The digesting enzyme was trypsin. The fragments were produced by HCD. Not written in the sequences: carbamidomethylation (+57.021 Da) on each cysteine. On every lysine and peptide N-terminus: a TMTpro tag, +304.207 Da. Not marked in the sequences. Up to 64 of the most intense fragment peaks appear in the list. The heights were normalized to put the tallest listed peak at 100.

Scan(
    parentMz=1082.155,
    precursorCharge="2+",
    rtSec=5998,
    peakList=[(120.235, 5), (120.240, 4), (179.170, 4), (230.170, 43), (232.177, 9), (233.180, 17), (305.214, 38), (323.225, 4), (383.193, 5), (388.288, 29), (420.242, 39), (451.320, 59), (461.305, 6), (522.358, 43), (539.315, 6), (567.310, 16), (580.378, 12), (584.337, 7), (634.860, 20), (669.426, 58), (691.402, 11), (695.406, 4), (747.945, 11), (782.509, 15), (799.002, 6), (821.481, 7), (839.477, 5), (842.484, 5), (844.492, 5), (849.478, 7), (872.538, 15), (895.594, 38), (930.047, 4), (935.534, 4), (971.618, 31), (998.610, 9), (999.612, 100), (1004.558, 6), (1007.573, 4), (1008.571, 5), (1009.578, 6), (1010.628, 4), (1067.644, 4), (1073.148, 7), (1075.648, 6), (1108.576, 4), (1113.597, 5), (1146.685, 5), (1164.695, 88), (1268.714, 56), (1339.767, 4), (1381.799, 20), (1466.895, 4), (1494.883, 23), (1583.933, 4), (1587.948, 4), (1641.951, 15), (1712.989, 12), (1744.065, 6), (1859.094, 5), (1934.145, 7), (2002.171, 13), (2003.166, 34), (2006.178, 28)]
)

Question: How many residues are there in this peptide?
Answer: Its length is 11 residues.

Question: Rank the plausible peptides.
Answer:
1. DFKPGDLIFAK | 0.99

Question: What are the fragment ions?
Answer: {"intact tag": 305.214, "int. PGDL": 383.193, "b1": 420.242, "y1": 451.320, "y2": 522.358, "a2": 539.315, "b2": 567.310, "int. FK": 580.378, "b6^2": 634.860, "y3": 669.426, "b7^2": 691.402, "b8^2": 747.945, "y4": 782.509, "y9^2": 799.002, "b9^2": 821.481, "y10^2": 872.538, "y5": 895.594, "a3": 971.618, "b3": 999.612, "y6": 1010.628, "y7": 1067.644, "precursor-H2O^2": 1073.148, "y8-H2O": 1146.685, "y8": 1164.695, "b6": 1268.714, "b7": 1381.799, "a8": 1466.895, "b8": 1494.883, "b9": 1641.951, "b10": 1712.989, "y10": 1744.065}

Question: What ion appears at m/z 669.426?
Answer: m/z 669.426 = y3; the last 3 residues (FAK), charge 1+.

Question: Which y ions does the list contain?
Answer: y1, y2, y3, y4, y5, y6, y7, y8, y9 and y10.

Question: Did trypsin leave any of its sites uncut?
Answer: Zero.

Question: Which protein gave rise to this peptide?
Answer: PC4 and SFRS1-interacting protein (PSIP1, O75475, Homo sapiens), residues 4 to 14.